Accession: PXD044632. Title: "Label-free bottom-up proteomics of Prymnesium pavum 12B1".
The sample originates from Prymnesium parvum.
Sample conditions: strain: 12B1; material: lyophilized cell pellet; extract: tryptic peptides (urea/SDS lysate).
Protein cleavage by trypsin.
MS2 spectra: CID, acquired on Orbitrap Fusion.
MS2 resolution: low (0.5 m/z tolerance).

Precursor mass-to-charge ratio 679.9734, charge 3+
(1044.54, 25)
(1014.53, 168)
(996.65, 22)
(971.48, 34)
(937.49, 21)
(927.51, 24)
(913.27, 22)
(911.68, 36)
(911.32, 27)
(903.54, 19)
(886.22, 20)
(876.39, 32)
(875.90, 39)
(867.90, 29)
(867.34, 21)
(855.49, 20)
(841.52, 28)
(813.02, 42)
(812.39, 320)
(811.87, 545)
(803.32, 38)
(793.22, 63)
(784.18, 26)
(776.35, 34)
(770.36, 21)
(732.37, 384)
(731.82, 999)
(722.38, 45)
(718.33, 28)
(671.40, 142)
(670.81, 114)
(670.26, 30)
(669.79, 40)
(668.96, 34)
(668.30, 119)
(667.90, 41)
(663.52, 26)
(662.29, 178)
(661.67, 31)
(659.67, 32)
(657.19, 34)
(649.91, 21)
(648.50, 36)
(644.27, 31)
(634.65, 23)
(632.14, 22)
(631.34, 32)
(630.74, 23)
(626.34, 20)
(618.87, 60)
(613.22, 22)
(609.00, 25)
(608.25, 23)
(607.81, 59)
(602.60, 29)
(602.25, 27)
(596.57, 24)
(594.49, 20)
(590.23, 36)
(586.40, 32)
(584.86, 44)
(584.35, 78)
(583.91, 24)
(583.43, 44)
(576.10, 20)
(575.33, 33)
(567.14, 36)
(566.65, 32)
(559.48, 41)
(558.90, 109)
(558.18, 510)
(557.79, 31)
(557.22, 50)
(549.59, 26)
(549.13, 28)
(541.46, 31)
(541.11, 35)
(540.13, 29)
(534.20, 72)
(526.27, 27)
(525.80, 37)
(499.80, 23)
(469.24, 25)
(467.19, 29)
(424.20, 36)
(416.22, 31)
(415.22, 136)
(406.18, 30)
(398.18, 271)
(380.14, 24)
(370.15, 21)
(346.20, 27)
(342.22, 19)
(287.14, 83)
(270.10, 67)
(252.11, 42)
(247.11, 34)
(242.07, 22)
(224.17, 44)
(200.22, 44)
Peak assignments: 575.33 (y5+), 722.38 (y6+), 731.82 (y13++), 811.87 (y14++), 398.18 (b4-H2O+), 558.18 (b5-H2O+)
Best match: ESAQC[Carbamidomethyl]PEADEKAFQNVSK
Estimated probability: 0.99
Other contenders: none
Mods: carbamidomethylation on C5 | Molecular formula: C84H132N24O33S | Theoretical neutral mass: 2036.9109 Da | Precursor error: -6.2 ppm | Bond coverage: 4 of 17 | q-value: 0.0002 | Species: Prymnesium parvum